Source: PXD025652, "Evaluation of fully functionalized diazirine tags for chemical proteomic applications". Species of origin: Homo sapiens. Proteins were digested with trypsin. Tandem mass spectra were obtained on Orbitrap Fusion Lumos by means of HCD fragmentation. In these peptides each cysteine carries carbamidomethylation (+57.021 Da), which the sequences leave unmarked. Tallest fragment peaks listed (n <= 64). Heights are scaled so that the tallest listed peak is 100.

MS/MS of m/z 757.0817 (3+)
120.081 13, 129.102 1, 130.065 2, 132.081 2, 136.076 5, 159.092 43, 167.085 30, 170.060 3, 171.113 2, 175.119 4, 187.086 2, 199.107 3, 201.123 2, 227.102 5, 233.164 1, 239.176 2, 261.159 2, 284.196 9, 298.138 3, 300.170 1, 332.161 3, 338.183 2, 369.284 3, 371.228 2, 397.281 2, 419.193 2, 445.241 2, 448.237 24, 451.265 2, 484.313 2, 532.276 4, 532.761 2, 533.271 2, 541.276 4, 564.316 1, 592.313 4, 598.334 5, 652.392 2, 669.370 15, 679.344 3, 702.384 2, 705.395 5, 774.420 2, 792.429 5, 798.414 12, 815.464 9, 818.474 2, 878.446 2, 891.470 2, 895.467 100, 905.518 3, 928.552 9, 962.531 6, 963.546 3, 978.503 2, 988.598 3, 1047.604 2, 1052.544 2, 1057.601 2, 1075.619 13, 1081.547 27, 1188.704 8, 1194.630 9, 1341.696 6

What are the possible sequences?
  LGLISPAYLFLWPEAFLYR - 99%

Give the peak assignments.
{"y1+": 175.119, "y2+": 338.183, "y3+": 451.265, "y4+": 598.334, "y5+": 669.370, "y6+": 798.414, "y7+": 895.467, "y7++": 448.237, "y8+": 1081.547, "y8++": 541.276, "y9+": 1194.630, "y10+": 1341.696, "b2+": 171.113, "b3+": 284.196, "b4+": 397.281, "b5+": 484.313, "b8+": 815.464, "b9+": 928.552, "b10+": 1075.619, "b11+": 1188.704, "y7-NH3+": 878.446, "y8-H2O++": 532.276, "y8-NH3++": 532.761, "b10-H2O+": 1057.601, "a4+": 369.284, "internal PE-CO": 199.107, "internal IS": 201.123, "internal PE": 227.102, "internal LF-CO": 233.164, "internal LF": 261.159, "internal PEA": 298.138, "internal LW": 300.170, "internal PAY": 332.161, "internal GLIS": 371.228, "internal SPAY": 419.193, "internal PAYL": 445.241, "internal PAYLF": 592.313, "internal PAYLFL": 705.395, "imm. F": 120.081, "imm. Y": 136.076, "imm. W": 159.092}

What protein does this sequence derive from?
Derlin-1 (DERL1, Q9BUN8), residues 31 to 49.

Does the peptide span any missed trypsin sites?
None present.

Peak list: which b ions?
b2, b3, b4, b5, b8, b9, b10 and b11.

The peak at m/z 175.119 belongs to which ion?
Peak m/z 175.119 -> y1+: the last residue (R), charge 1+.